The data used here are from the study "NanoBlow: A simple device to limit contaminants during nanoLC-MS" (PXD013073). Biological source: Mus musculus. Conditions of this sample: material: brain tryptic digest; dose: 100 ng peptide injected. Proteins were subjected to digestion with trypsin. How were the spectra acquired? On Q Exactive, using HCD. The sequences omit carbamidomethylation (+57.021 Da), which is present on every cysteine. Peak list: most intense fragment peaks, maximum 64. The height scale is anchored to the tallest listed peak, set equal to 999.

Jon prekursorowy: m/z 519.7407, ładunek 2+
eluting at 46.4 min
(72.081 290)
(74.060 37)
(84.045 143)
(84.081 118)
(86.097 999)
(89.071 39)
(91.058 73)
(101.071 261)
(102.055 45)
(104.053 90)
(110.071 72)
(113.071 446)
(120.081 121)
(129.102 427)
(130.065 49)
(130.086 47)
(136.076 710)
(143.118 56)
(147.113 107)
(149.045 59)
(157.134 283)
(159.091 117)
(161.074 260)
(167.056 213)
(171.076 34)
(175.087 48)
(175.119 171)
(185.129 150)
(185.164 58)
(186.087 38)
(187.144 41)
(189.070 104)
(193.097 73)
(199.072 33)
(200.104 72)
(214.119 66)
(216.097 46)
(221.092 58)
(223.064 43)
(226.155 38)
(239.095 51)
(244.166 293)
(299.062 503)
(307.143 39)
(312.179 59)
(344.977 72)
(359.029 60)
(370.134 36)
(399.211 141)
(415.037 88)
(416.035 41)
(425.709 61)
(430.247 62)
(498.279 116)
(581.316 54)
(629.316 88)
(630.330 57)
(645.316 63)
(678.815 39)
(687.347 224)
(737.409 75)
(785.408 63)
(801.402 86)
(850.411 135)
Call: GMYGAEWPK, 0.99
Mods: none
Elemental formula: C48H67N11O13S
Theoretical neutral mass: 1037.4641 Da
Intensity explained: 35%
Cleavages seen: 6 of 8
Organism: Mus musculus
Neutral mass: 1037.467 Da
Order not shown by the fragments: G1-M2, A5-E6
Annotated peaks: 84.045: immonium E-H2O, 84.081: immonium K-NH3, 102.055: immonium E, 104.053: immonium M, 129.102: y1-H2O, 130.086: y1-NH3, 136.076: immonium Y, 147.113: y1, 159.091: immonium W, 161.074: a2, 189.070: b2, 226.155: y2-H2O, 244.166: y2, 425.709: y7++, 430.247: y3, 630.330: y5, 687.347: y6, 850.411: y7